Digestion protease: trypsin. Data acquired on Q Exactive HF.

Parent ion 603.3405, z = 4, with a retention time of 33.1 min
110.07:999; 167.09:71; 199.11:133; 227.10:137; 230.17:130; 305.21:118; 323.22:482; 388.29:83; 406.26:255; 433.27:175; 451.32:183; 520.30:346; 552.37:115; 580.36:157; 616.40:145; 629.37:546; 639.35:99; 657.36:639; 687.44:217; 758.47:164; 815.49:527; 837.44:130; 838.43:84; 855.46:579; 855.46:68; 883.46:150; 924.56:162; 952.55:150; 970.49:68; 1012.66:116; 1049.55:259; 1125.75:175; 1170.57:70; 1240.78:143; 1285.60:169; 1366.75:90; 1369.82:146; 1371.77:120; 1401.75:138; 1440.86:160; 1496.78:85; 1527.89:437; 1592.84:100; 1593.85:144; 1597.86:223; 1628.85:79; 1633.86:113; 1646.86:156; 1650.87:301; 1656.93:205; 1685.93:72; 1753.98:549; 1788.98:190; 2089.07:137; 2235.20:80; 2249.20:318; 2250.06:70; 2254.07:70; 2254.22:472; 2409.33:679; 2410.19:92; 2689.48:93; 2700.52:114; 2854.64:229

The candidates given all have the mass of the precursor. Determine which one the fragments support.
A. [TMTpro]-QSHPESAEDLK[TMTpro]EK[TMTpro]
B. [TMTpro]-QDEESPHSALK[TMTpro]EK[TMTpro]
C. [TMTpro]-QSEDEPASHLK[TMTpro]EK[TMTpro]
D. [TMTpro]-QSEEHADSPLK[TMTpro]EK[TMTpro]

Select A ([TMTpro]-QSHPESAEDLK[TMTpro]EK[TMTpro]). Series b and y, matched ions: 17 for A, 6 for B, 7 for C and 7 for D.

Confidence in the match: very strong, 99%
Peak assignments: Imm-H at 110.07 | int PE-CO at 199.11 | int PE at 227.10 | tag ion at 305.21 | b1 at 433.27 | y1 at 451.32 | b2 at 520.30 | y2 at 580.36 | a3 at 629.37 | b3-H2O at 639.35 | b3 at 657.36 | a5 at 855.46 | b5 at 883.46 | b6 at 970.49 | y3 at 1012.66 | y4 at 1125.75 | b8 at 1170.57 | y5 at 1240.78 | b9 at 1285.60 | y6 at 1369.82 | y7 at 1440.86 | y8 at 1527.89 | y9 at 1656.93 | y10 at 1753.98